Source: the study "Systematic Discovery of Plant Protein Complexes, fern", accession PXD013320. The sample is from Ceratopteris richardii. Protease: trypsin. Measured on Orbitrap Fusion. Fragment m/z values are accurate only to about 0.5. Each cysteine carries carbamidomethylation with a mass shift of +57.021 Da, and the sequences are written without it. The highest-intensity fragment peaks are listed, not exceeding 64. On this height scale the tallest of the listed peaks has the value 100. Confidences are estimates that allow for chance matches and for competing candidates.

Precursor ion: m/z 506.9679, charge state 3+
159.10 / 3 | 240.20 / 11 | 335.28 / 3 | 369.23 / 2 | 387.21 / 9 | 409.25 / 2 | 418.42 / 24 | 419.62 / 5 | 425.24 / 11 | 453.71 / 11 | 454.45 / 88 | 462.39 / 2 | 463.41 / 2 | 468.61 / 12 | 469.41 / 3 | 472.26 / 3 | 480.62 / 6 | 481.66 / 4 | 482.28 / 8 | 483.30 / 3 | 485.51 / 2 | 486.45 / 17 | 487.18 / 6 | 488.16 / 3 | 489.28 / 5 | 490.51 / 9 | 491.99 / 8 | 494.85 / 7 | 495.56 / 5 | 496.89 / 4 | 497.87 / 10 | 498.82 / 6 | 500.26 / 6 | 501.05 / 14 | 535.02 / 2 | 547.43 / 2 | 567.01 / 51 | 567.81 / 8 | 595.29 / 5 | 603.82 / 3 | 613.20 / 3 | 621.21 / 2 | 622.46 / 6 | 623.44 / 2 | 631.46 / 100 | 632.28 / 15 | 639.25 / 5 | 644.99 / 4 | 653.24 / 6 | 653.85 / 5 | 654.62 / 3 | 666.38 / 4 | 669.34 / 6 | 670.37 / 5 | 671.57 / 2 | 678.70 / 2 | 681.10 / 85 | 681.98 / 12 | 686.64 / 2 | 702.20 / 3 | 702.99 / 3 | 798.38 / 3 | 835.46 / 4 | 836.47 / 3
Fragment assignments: 639.25 = y5 | 835.46 = y7 | 418.42 = y7++ | 453.71 = y8++ | 567.01 = y10++ | 631.46 = y11++ | 681.10 = y12++ | 159.10 = b2 | 387.21 = b4 | 500.26 = b5 | 240.20 = b3-H2O | 501.05 = precursor-H2O+++
Suggested sequence: GTVEIIAPVELIHK
Confidence: high
Mods: none
Elemental formula: C70H119N17O20
Precursor error: +0.1 ppm
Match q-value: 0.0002